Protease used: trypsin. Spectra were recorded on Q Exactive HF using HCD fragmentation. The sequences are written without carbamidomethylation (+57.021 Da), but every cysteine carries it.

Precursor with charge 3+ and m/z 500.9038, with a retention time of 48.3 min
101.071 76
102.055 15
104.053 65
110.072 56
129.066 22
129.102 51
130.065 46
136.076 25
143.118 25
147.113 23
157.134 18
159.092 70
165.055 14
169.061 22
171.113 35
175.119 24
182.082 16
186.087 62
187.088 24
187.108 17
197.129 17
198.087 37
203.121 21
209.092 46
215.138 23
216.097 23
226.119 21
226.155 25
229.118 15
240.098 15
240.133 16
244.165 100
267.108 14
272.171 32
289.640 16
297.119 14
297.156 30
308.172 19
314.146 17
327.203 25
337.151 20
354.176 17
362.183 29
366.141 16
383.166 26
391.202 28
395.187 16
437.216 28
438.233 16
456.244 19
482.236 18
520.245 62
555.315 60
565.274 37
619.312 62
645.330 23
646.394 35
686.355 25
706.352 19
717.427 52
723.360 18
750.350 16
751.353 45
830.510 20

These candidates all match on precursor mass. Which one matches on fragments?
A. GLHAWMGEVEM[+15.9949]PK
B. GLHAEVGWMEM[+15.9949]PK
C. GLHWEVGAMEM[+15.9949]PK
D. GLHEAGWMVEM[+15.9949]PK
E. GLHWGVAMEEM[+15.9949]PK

D = GLHEAGWMVEM[+15.9949]PK.

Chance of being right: 99%
Interpreted peaks: 102.055 (Imm-E); 104.053 (Imm-M); 110.072 (Imm-H); 129.102 (y1-H2O); 143.118 (a2); 147.113 (y1); 159.092 (Imm-W); 171.113 (b2); 226.155 (y2-H2O); 244.165 (y2); 308.172 (b3); 327.203 (y3-CH4SO); 391.202 (y3); 437.216 (b4); 456.244 (y4-CH4SO); 520.245 (y4); 555.315 (y5-CH4SO); 565.274 (b6); 619.312 (y5); 686.355 (y6-CH4SO); 723.360 (a7); 750.350 (y6); 751.353 (b7)